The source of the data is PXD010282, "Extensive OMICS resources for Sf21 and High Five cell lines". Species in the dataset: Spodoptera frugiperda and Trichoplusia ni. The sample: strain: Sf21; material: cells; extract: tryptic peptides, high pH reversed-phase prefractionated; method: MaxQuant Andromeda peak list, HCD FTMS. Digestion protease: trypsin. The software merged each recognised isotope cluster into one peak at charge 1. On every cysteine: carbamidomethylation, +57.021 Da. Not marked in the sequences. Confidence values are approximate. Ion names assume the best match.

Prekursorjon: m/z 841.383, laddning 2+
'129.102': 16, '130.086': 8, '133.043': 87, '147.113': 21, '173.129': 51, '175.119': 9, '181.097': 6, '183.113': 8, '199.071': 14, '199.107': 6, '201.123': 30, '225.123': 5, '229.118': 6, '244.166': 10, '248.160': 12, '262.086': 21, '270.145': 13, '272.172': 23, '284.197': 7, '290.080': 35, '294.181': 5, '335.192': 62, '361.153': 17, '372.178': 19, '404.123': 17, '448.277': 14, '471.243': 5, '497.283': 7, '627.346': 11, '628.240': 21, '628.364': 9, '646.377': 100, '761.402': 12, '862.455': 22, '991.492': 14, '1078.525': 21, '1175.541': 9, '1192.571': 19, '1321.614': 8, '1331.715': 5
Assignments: {"129.102": "y1-H2O", "130.086": "y1-NH3", "133.043": "imm C(cam)", "147.113": "y1", "173.129": "a2", "181.097": "internal PT-H2O", "183.113": "b2-H2O", "199.107": "internal PT", "201.123": "b2", "248.160": "y2", "262.086": "internal CE-CO", "290.080": "internal CE", "335.192": "y3", "361.153": "b3", "404.123": "internal CEN", "448.277": "y4", "628.364": "y6-H2O", "646.377": "y6", "761.402": "y7", "862.455": "y8", "991.492": "y9", "1078.525": "y10", "1175.541": "y11-NH3", "1192.571": "y11", "1321.614": "y12"}
Best match: SLCENSETDPTISTK - very high
PTMs: only the fixed ones | Molecular formula: C67H112N18O30S | Intensity explained: 79% | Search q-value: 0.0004 | Measured neutral mass: 1680.751 Da